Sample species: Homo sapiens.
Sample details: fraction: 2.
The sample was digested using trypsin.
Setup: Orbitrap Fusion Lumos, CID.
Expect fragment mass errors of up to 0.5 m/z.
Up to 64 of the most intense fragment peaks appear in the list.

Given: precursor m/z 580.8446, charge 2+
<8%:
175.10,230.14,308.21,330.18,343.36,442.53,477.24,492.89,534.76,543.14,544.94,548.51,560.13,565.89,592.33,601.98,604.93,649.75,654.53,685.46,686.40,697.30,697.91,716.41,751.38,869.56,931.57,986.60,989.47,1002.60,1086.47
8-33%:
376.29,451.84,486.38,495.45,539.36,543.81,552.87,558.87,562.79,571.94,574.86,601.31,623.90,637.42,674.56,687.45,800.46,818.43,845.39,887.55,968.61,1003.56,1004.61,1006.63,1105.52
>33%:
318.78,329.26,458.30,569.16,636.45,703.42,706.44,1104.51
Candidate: [TMT6plex]-LDQTLSVR, probability 99%
Modified residues: a TMT 6/10/11-plex tag on the N-terminus
Monoisotopic mass: 1159.6764 Da
Share of listed intensity explained: 21%
Protein match: GH3 domain-containing protein (GHDC, Q8N2G8)
Protein's organism: Homo sapiens
Measured neutral mass: 1159.675 Da
Annotated peaks:
  175.10 y1 +R
  703.42 y6
  818.43 y7 +D
  458.30 b2 +[TMT6plex]-LD
  687.45 b4 +QT
  800.46 b5 +L
  887.55 b6 +S
  986.60 b7 +V
  685.46 y6-H2O
  869.56 b6-H2O
  968.61 b7-H2O
  571.94 prec-H2O++